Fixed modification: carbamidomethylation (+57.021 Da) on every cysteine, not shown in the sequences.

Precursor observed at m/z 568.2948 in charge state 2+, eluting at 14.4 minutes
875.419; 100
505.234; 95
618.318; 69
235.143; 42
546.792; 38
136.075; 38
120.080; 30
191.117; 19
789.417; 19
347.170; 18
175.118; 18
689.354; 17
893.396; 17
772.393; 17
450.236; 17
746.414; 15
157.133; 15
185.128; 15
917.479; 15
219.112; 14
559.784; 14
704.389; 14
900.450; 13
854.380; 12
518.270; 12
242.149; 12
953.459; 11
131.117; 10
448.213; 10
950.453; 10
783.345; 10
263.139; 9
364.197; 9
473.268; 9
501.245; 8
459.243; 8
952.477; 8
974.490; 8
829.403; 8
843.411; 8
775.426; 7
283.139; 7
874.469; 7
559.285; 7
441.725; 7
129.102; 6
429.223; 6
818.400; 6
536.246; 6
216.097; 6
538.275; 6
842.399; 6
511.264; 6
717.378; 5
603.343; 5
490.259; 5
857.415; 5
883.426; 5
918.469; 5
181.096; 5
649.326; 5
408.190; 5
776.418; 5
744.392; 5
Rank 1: FAQK[Carbamyl]IGGSER - 90%
PTMs: carbamylation on K4
Calculated monoisotopic mass: 1134.5782 Da
Error: -2.7 ppm
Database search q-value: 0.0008
Protein: Cysteine and glycine-rich protein 1 (CSRP1, P21291)
Position in protein: 109-118
Species: Homo sapiens
Stretches of unproven order: F1-A2, G7-E9
Annotation:
m/z 505.234: y5
m/z 618.318: y6
m/z 120.080: imm. F
m/z 191.117: a2
m/z 789.417: y7
m/z 347.170: b3
m/z 175.118: y1
m/z 772.393: y7-NH3
m/z 450.236: y8-H2O^2
m/z 917.479: y8
m/z 219.112: b2
m/z 559.784: prec-NH3^2
m/z 900.450: y8-NH3
m/z 518.270: b4
m/z 448.213: y4
m/z 364.197: b7-H2O^2
m/z 501.245: b4-NH3
m/z 459.243: y8^2
m/z 559.285: prec-H2O^2

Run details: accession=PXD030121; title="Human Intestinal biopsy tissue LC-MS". The sample is from Homo sapiens. Conditions of this sample: material: colon biopsy tissue; clinical group: severe ulcerative colitis; treatment: none (no infliximab history). The proteins underwent trypsin digestion. Acquired on Orbitrap Exploris 480 with HCD.